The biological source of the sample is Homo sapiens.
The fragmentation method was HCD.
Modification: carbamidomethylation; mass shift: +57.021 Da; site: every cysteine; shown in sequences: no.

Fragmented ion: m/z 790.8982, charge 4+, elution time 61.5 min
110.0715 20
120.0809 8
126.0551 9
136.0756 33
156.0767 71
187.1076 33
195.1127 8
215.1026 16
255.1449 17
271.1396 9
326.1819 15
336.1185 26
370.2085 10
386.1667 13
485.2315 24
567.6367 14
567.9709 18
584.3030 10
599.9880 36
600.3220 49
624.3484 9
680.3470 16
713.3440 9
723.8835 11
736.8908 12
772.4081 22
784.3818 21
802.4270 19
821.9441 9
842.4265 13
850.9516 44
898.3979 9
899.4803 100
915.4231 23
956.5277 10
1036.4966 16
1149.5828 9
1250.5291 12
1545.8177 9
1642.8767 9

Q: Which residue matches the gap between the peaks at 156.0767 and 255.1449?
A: The residue matching the gap of 99.0682 is valine (V), residue mass 99.0684.

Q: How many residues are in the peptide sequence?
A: It contains 31 residues.

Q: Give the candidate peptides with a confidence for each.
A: DVGNVVEAMYGDLPPPIMLIGHSMGGAIAVH (confidence 0.99)

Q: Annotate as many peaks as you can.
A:
156.0767 y1
255.1449 y2
326.1819 y3
624.3484 y7
1036.4966 y11
1149.5828 y12
802.4270 y16^2
850.9516 y17^2
567.6367 y17^3
899.4803 y18^2
599.9880 y18^3
215.1026 b2
386.1667 b4
485.2315 b5
584.3030 b6
713.3440 b7
784.3818 b8
915.4231 b9
1250.5291 b12
898.3979 b9-17
187.1076 a2
195.1127 internal-PP
271.1396 internal-VGN
336.1185 internal-YGD
370.2085 internal-VGNV
110.0715 H immonium
136.0756 Y immonium
567.9709 y17^3 iso1
600.3220 y18^3 iso1

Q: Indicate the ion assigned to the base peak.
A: The peak at m/z 899.4803 belongs to y18^2, i.e. the last 18 residues (PPPIMLIGHSMGGAIAVH), charge 2+.

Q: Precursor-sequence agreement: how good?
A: A theoretical m/z of 790.8962 puts the error at +2.6 ppm.

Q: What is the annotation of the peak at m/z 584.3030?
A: m/z 584.3030 is assigned as b6, that is, the first 6 residues (DVGNVV), charge 1+.

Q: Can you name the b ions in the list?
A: b2, b4, b5, b6, b7, b8, b9 and b12.